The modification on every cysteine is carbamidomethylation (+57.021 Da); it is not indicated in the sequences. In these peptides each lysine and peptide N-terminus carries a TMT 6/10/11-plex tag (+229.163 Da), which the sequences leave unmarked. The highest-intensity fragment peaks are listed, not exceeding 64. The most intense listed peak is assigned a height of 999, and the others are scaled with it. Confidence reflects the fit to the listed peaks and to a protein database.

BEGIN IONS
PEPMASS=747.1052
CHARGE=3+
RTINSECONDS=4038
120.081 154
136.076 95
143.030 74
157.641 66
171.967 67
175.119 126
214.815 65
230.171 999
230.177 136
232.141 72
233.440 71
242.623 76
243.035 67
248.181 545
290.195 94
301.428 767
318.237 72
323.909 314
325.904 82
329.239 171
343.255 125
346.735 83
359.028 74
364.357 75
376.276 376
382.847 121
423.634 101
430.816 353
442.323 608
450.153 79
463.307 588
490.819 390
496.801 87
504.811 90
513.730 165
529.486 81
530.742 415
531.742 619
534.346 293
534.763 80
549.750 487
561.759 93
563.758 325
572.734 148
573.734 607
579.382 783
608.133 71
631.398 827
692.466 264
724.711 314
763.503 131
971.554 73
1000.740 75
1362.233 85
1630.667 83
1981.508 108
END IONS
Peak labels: 376.276 = y1, 463.307 = y2, 534.346 = y3, 631.398 = y4, 329.239 = b1, 442.323 = b2, 579.382 = b3, 290.195 = b3^2, 692.466 = b4, 346.735 = b4^2, 763.503 = b5, 120.081 = imm F, 230.171 = cleaved tag
ID: VLHLANNQLQTFPASK
Assignment confidence: 99%
Close rivals: -
Modifications: only the fixed ones
Formula: C96[13C]8H169N25[15N]2O27
Monoisotopic mass: 2238.2890 Da
Mass error: +2.1 ppm
Cleavages seen: 9 of 15
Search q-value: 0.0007
Source protein: PH domain leucine-rich repeat-containing protein phosphatase 2 (Phlpp2, Q8BXA7)
Position in protein: 645-660
Species: Mus musculus
Measured neutral mass: 2238.294 Da
Order not shown by the fragments: N6-F12

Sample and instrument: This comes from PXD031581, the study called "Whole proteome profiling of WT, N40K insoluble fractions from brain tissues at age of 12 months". The specimen is from Mus musculus. Recorded for this sample: run type: fraction series; material: hippocampus; time: 12 months of age; extract: RIPA-insoluble fraction (8 M urea, 2% SDS); tmt mix: wild type and N40K transgenic; fraction: 34. Protease: trypsin. Fragmentation: HCD; instrument: Q Exactive HF.